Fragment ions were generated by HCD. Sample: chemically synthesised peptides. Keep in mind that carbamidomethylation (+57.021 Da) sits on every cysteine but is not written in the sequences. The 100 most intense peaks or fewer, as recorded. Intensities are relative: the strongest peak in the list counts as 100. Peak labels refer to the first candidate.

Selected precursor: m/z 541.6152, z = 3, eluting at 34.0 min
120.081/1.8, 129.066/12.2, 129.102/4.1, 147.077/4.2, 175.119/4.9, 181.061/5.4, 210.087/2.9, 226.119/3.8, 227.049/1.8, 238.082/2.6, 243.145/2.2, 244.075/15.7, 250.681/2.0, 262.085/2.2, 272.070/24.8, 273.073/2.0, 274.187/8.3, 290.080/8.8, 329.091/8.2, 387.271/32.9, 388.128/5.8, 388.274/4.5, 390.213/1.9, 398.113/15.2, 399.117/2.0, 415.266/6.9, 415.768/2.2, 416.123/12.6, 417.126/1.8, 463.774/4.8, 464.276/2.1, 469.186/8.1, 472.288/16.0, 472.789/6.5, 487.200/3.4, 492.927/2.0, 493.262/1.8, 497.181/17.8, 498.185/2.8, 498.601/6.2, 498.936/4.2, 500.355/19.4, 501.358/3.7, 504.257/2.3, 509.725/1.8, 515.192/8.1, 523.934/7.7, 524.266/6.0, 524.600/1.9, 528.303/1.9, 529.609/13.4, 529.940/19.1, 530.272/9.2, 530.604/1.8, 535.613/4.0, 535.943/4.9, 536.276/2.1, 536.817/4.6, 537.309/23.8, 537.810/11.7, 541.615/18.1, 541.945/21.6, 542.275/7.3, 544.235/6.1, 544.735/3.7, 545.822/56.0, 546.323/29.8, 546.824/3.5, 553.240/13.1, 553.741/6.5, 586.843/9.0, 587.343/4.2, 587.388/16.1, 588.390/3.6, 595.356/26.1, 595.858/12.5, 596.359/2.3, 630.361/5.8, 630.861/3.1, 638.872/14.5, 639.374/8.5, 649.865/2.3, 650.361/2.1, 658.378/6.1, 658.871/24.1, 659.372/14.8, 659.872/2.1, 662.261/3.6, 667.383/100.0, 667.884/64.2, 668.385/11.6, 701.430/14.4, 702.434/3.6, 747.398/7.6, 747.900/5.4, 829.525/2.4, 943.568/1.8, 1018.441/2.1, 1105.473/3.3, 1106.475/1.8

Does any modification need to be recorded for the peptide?
Negative.

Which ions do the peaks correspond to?
667.383	y12++
667.884	y12++ 13C
545.822	y9++
387.271	y3
546.323	y9++ 13C
595.356	y10++
272.070	b2-H2O
658.871	y12-NH3++
537.309	y9-NH3++
541.945	p+++ 13C
500.355	y4
541.615	p+++
587.388	y5
472.288	y8++
659.372	y12-NH3++ 13C
638.872	y11++
701.430	y6
553.240	b10-H2O++
416.123	b4-H2O
595.858	y10++ 13C
537.810	y9-NH3++ 13C
668.385	y12++ 13C2
586.843	y10-NH3++
290.080	b2
639.374	y11++ 13C
274.187	y2
329.091	b3-H2O
515.192	b5-H2O
747.398	y13++
542.275	p+++ 13C2
415.266	y7++
472.789	y8++ 13C
553.741	b10-H2O++ 13C
498.601	y13+++
658.378	y12-H2O++
630.361	y11-NH3++
747.900	y13++ 13C
535.943	p-NH3+++
175.119	y1
463.774	y8-NH3++
536.817	y9-H2O++
388.274	y3 13C
498.936	y13+++ 13C
587.343	y10-NH3++ 13C
535.613	p-H2O+++
501.358	y4 13C
702.434	y6 13C
662.261	b6-H2O
588.390	y5 13C
546.824	y9++ 13C2
1105.473	b10-H2O
630.861	y11-NH3++ 13C
829.525	y7
504.257	FNKN internal
596.359	y10++ 13C2
262.085	a2
415.768	y7++ 13C
243.145	NK internal
659.872	y12-NH3++ 13C2
536.276	p-NH3+++ 13C
1018.441	b9-H2O
464.276	y8-NH3++ 13C
273.073	b2-H2O 13C
250.681	y4++
390.213	FNK internal
943.568	y8
417.126	b4-H2O 13C
1106.475	b10-H2O 13C
120.081	F immonium
509.725	b9-H2O++

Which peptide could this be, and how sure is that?
ECGSVFNKNSLLVR
Match probability: 99%